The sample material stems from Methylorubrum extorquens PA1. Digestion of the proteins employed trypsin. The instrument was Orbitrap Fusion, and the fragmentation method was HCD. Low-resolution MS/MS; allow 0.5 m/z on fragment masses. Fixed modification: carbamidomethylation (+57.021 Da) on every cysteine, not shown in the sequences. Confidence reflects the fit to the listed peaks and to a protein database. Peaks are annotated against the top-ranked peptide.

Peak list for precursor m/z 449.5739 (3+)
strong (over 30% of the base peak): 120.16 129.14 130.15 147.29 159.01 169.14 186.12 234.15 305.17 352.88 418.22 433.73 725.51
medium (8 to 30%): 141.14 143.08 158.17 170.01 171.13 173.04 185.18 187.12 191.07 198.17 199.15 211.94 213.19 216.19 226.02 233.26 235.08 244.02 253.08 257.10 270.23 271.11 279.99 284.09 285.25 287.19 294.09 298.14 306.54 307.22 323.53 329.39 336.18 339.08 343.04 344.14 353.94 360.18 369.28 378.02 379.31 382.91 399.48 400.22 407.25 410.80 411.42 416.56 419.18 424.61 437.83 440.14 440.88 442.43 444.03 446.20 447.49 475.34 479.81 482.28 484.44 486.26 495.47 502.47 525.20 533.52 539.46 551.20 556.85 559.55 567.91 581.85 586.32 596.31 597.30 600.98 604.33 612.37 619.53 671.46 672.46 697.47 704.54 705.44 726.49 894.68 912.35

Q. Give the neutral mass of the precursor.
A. Neutral mass: 1345.700 Da; formula: (m/z − 1.00728) × 3.

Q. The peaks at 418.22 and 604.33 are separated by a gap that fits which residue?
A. The difference is 186.11, which corresponds to tryptophan (W), residue mass 186.08.

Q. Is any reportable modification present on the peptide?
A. No reportable modification.

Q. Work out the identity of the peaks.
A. y1 (147.29), y2 (234.15), y3 (305.17), y4 (418.22), y5 (604.33), y8^2 (502.47), y1-H2O (129.14), b4-H2O (482.28), imm. W (159.01), y4 iso1 (419.18)

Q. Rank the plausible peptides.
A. ETIRNEWIASK (0.99)

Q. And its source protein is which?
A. Dihydroorotase (KEC54_24080, A0AAX3WFD1), residues 386 to 396 (not unique: other genes encoding it, 2).

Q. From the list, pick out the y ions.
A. y1, y2, y3, y4, y5 and y8.